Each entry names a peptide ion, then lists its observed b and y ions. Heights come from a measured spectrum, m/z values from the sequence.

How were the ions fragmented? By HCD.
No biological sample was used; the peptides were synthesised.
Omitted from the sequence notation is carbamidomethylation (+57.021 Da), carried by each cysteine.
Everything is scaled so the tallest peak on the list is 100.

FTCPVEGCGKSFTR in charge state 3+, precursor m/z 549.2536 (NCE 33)
175.119,4 "y1"
249.123,11 "b2"
276.167,2 "y2"
409.154,2 "b3"
423.235,2 "y3"
428.211,2 "y7++"
456.721,10 "y8++"
510.267,10 "y4"
521.243,19 "y9++"
570.777,19 "y10++"
619.303,100 "y11++"
638.362,2 "y5"
695.383,6 "y6"
699.319,33 "y12++"
749.842,4 "y13++"
855.414,3 "y7"
912.436,14 "y8"
1041.478,15 "y9"
1140.547,4 "y10"
1237.599,3 "y11"

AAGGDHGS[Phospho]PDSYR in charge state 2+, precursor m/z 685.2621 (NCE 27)
143.081,4 "b2"
175.119,12 "y1"
338.182,9 "y2"
372.151,9 "b5"
425.214,44 "y3"
499.690,30 "y8++"
509.210,24 "b6"
557.203,6 "y9++"
566.232,8 "b7"
585.714,11 "y10++"
614.225,67 "y11++"
637.294,100 "y5"
649.744,17 "y12++"
733.230,17 "b8"
804.292,8 "y6"
861.314,18 "y7"
945.310,24 "b10"
998.373,13 "y8"

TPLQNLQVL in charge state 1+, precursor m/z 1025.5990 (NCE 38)
132.102,15 "y1"
199.108,90 "b2"
231.170,3 "y2"
312.192,100 "b3"
440.250,94 "b4"
554.293,73 "b5"
667.377,42 "b6"
795.436,7 "b7"

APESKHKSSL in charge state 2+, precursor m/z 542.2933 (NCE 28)
169.097,18 "b2"
219.134,6 "y2"
298.140,16 "b3"
306.166,6 "y3"
389.714,7 "b7++"
433.230,12 "b8++"
434.261,4 "y4"
458.248,12 "y8++"
476.746,21 "b9++"
506.775,100 "y9++"
513.267,11 "b5"
571.320,18 "y5"
778.421,12 "b7"
786.447,26 "y7"
865.453,7 "b8"
915.489,23 "y8"

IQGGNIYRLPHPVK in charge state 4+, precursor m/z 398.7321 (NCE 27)
147.113,36 "y1"
172.121,14 "y3++"
242.150,27 "b2"
246.181,13 "y2"
289.176,5 "y5++"
337.203,3 "y8+++"
343.234,90 "y3"
374.898,3 "y9+++"
412.912,8 "y10+++"
417.232,2 "b11+++"
423.769,13 "y7++"
431.919,24 "y11+++"
450.926,65 "y12+++"
451.746,3 "b8++"
480.293,8 "y4"
482.605,32 "b13+++"
493.612,2 "y13+++"
505.301,100 "y8++"
508.288,5 "b9++"
561.843,56 "y9++"
577.346,22 "y5"
583.320,3 "b6"
618.864,29 "y10++"
625.344,2 "b11++"
647.375,14 "y11++"
675.886,21 "y12++"
690.430,3 "y6"

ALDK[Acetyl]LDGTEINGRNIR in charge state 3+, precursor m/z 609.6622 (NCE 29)
175.119,3 "y1"
185.128,12 "b2"
300.155,4 "b3"
365.209,1 "y6++"
421.751,3 "y7++"
470.261,8 "b4"
486.273,2 "y8++"
536.797,2 "y9++"
565.307,52 "y10++"
583.345,2 "b5"
622.821,80 "y11++"
679.363,84 "y12++"
764.416,35 "y13++"
821.929,100 "y14++"
826.934,3 "b15++"
878.471,2 "y15++"

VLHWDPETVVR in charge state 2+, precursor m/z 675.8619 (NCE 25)
175.119,3 "y1"
213.160,1 "b2"
350.219,33 "b3"
474.303,2 "y4"
536.298,6 "b4"
569.786,100 "y9++"
626.328,12 "y10++"
651.325,14 "b5"
700.399,35 "y6"
815.426,19 "y7"
1001.505,35 "y8"
1138.564,5 "y9"
1176.605,2 "b10"

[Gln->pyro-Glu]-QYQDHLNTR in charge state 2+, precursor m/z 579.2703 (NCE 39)
175.119,34 "y1"
275.103,23 "b2"
276.167,22 "y2"
320.680,44 "y5++"
378.193,10 "y6++"
390.210,80 "y3"
403.161,16 "b3"
442.223,2 "y7++"
503.294,100 "y4"
518.188,3 "b4"
523.754,1 "y8++"
640.353,67 "y5"
655.247,20 "b5"
755.379,32 "y6"
768.331,3 "b6"
882.374,3 "b7"
883.438,6 "y7"